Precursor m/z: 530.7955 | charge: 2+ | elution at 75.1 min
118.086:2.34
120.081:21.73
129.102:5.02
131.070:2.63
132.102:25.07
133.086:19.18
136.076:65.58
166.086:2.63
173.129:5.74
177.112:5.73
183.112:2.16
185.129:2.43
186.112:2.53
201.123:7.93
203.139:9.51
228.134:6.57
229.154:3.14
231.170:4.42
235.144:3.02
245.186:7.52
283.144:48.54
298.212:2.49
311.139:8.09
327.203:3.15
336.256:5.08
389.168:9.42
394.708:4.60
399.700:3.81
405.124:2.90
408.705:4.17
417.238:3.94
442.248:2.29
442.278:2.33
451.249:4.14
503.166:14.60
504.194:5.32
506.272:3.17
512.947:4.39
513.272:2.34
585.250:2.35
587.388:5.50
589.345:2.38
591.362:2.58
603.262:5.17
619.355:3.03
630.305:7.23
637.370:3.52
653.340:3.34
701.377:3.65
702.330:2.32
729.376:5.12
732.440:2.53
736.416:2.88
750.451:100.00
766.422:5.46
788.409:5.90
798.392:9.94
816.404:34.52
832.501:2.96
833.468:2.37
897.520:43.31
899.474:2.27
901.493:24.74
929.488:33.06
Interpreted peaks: {"750.45": "y6", "136.08": "imm Y", "283.14": "a2", "897.52": "y7", "816.40": "b6", "929.49": "b7", "132.10": "y1", "901.49": "a7", "120.08": "imm F", "798.39": "b6-H2O", "311.14": "b2", "201.12": "int SL", "245.19": "y2", "630.31": "b4", "788.41": "a6", "173.13": "int SL-CO", "587.39": "y5", "729.38": "b5", "408.71": "b6²⁺", "399.70": "b6-H2O²⁺", "701.38": "a5", "506.27": "int YRVS", "732.44": "y6-H2O", "183.11": "int SL-H2O"}
Rank 1: YFYRVSLI
Probability correct: 99%
Chemical formula: C53H77N11O12 | Precursor error: +1.1 ppm | Matched intensity: 73% | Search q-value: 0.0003 | From protein: Synapse-associated protein 1 (SYAP1, Q96A49) | Residues: 202-209 | Species: Homo sapiens | Measured neutral mass: 1059.576 Da | Order taken from the database: none

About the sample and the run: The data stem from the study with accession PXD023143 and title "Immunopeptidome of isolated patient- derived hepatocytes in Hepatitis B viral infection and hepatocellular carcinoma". The sample derives from Homo sapiens. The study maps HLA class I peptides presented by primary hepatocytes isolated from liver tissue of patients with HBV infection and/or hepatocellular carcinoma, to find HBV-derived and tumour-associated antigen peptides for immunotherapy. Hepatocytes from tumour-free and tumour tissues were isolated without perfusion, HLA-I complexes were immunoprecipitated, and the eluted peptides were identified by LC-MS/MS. The sample: extract: HLA-I bound peptides (immunoprecipitation). Protease: none. Precursors were fragmented using HCD; instrument: Orbitrap Fusion Lumos.